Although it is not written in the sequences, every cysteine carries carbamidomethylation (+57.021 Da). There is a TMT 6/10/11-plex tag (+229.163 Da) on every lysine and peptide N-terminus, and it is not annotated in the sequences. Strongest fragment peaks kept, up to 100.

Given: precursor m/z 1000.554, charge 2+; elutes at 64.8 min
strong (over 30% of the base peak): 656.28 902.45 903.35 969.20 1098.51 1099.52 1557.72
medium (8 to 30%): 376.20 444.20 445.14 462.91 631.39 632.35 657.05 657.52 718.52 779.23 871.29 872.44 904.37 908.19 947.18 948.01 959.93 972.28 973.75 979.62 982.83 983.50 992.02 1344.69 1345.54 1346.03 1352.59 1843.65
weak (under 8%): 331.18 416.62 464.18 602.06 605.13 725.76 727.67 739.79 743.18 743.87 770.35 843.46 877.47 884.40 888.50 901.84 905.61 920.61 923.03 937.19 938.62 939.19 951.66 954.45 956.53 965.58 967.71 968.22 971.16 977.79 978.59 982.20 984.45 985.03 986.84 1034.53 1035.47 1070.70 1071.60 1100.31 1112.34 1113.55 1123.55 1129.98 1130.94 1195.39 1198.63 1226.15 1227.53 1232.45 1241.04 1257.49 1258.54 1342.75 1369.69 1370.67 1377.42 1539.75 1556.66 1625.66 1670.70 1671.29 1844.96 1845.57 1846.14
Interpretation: TLPDSQQVPSSPASK
Confidence: almost certain, 99%
Modified residues: only the fixed ones
Theoretical neutral mass: 1999.0992 Da
Share of listed intensity explained: 32%
From protein: Regulator of G-protein signaling 12 (Rgs12, Q8CGE9)
Location: 840-854
Organism: Mus musculus
Neutral mass: 1999.093 Da
Ion assignments: b1 at 331.18 | y1 at 376.20 | b2 at 444.20 | y4 at 631.39 | b4 at 656.28 | y5 at 718.52 | b5 at 743.18 | y13++ at 779.23 | a6 at 843.46 | b6 at 871.29 | y7-H2O at 884.40 | y7 at 902.45 | y8-H2O at 983.50 | b8 at 1098.51 | y11 at 1344.69 | b11-NH3 at 1352.59 | b11 at 1369.69 | y13-NH3 at 1539.75 | y13 at 1556.66

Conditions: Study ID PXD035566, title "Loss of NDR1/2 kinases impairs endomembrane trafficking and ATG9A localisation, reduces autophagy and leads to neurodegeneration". Sample origin: Mus musculus. Sample conditions: strain: C57BL/6J background; material: hippocampus; time: postnatal day 20; extract: total proteome (phospho-enrichment flow-through), high-pH reversed-phase fraction; tmt mix: 5 control and 5 Ndr1/2 double knockout hippocampi; fraction: high-pH fraction 4. Proteins were proteolysed with trypsin. Precursors were fragmented using CID; instrument: Orbitrap Eclipse. The fragment scans are low resolution (about ±0.5 m/z).